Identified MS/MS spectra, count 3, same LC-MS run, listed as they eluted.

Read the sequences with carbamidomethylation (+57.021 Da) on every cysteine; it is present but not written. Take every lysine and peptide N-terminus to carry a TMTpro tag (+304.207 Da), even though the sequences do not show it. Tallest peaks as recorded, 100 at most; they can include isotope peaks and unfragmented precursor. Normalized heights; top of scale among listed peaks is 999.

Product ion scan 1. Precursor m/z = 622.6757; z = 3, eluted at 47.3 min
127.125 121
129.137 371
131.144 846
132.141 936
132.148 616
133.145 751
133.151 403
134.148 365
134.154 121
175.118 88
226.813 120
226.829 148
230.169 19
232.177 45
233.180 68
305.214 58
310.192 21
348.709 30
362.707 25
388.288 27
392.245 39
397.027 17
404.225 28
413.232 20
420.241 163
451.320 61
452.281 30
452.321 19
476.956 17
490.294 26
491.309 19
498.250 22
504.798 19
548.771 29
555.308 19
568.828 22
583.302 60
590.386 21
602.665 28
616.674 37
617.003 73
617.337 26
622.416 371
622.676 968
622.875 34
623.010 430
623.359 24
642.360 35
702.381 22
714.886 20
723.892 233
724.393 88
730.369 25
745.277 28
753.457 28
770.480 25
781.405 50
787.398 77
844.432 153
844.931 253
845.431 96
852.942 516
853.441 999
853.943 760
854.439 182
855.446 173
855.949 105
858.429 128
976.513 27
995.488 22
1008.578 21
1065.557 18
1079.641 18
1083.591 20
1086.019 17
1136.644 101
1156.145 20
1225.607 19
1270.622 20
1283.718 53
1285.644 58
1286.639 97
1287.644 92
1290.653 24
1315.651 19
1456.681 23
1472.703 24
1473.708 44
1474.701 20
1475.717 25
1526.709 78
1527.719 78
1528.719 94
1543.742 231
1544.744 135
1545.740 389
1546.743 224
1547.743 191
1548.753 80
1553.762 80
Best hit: DYFGAHTYKR
Conf.: 0.99
Competing matches: nothing close
Share of listed intensity explained: 53%
Ions assigned:
mz,ion
127.125,tag reporter
129.137,tag reporter
131.144,tag reporter
132.141,tag reporter
132.148,tag reporter
133.145,tag reporter
133.151,tag reporter
134.148,tag reporter
134.154,tag reporter
175.118,y1
305.214,cleaved tag
392.245,a1
420.241,b1
498.250,b6^2
504.798,y5^2
548.771,b7^2
555.308,a2
568.828,y7^2
583.302,b2
590.386,y2-17
616.674,p-18^3
617.003,p-17^3
617.337,p-17^3 13C
622.676,p^3
623.010,p^3 13C
642.360,y8^2
702.381,a3
714.886,y9-18^2
723.892,y9^2
724.393,y9^2 13C
730.369,b3
753.457,y3-17
770.480,y3
787.398,b4
858.429,b5
995.488,b6
1008.578,y5
1136.644,y7
1283.718,y8

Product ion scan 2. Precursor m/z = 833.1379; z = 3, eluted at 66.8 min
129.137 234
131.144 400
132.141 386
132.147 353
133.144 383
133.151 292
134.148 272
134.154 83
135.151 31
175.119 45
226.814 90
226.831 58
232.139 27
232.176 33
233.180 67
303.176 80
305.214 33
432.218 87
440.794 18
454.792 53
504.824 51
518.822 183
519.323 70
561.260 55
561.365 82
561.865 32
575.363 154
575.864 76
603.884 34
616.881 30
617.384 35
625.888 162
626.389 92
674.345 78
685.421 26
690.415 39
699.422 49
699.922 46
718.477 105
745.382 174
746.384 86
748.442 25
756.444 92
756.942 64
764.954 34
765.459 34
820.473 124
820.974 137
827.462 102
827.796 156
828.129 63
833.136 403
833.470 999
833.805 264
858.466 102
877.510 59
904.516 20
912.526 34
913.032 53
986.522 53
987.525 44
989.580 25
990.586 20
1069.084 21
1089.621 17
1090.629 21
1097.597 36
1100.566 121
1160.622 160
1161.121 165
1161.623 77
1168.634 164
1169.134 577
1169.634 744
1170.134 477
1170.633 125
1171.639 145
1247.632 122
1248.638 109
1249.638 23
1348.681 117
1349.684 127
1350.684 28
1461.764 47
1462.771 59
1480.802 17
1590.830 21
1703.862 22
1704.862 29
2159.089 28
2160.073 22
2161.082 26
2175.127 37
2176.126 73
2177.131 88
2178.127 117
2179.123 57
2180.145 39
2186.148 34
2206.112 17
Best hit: GKNQLTFNQIALEEAGR
Conf.: 0.99
Competing matches: nothing close
Share of listed intensity explained: 65%
Ions assigned:
mz,ion
129.137,tag reporter
131.144,tag reporter
132.141,tag reporter
132.147,tag reporter
133.144,tag reporter
133.151,tag reporter
134.148,tag reporter
134.154,tag reporter
135.151,tag reporter
175.119,y1
232.139,y2
303.176,y3
305.214,cleaved tag
432.218,y4
454.792,b3^2
518.822,b4^2
519.323,b4^2 13C
561.260,y5
575.363,b5^2
575.864,b5^2 13C
616.881,b6-18^2
617.384,b6-18^2 13C
625.888,b6^2
626.389,b6^2 13C
674.345,y6
690.415,b7-18^2
699.422,b7^2
699.922,b7^2 13C
745.382,y7
746.384,y7 13C
756.444,b8^2
756.942,b8^2 13C
820.473,b9^2
820.974,b9^2 13C
827.462,p-17^3
827.796,p-17^3 13C
828.129,p-17^3 13C2
833.136,p^3
833.470,p^3 13C
833.805,p^3 13C2
858.466,y8
912.526,b11^2
913.032,b11^2 13C
986.522,y9
987.525,y9 13C
1100.566,y10
1247.632,y11
1248.638,y11 13C
1249.638,y11 13C2
1348.681,y12
1349.684,y12 13C
1350.684,y12 13C2
1461.764,y13
1462.771,y13 13C
1703.862,y15
1704.862,y15 13C

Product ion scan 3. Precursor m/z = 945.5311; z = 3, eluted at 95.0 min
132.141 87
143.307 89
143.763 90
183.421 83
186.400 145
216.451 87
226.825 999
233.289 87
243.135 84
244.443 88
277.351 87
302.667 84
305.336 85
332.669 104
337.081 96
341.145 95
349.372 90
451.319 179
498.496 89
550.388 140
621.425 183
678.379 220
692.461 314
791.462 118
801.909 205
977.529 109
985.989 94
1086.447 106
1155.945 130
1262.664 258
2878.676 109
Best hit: EMLIADGIDPNELLNSLAAVK
Conf.: 0.90
Competing matches: nothing close
Share of listed intensity explained: 36%
Ions assigned:
mz,ion
132.141,tag reporter
341.145,internal PNE
451.319,y1
550.388,y2
621.425,y3
678.379,b3
692.461,y4
791.462,b4
977.529,b6
1262.664,b9

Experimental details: Cleaved with trypsin. The data come from Orbitrap Fusion Lumos.